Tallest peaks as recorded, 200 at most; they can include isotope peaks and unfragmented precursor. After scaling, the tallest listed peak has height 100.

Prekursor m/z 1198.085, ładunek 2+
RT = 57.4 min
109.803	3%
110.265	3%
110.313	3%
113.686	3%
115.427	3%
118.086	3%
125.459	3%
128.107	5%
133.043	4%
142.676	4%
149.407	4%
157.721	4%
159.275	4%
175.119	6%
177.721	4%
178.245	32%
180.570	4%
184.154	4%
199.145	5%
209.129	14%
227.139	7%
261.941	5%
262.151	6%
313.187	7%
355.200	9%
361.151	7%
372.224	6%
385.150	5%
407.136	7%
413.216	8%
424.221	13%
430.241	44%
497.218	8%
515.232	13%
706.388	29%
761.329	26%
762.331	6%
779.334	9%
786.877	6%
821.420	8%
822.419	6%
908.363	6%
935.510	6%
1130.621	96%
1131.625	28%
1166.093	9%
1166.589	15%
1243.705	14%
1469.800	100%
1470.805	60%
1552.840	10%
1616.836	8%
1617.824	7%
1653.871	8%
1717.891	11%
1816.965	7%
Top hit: (ac)-LAAGC(cam)YTM(ox)PEIPVIDYLPASR
Conf.: 0.80
Precursor neutral mass: 2394.155 Da
Fragment assignments:
1469.800 y(13)
1130.621 y(10)
1470.805 y(13) isotope
430.241 y(4)
706.388 y(6)
1131.625 y(10) isotope
761.329 b(7)-H2O
1166.589 precursor-CH4SO++ isotope
209.129 b(2)-H2O
1243.705 y(11)
515.232 b(5)
1717.891 y(15)
1552.840 y(14)-CH4SO
1166.093 precursor-CH4SO++
355.200 b(4)
779.334 b(7)
1616.836 y(14)
821.420 y(7)
497.218 b(5)-H2O
413.216 y(4)-NH3
227.139 b(2)
762.331 b(7)-H2O isotope
175.119 y(1)
822.419 y(7) isotope
908.363 b(8)-H2O
262.151 y(2)
128.107 a(1)
199.145 a(2)
133.043 imm. C(cam)

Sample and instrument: The sample originates from Prevotella intermedia ATCC 25611 = DSM 20706. Cleaved with trypsin. The spectra were recorded on Orbitrap Fusion Lumos.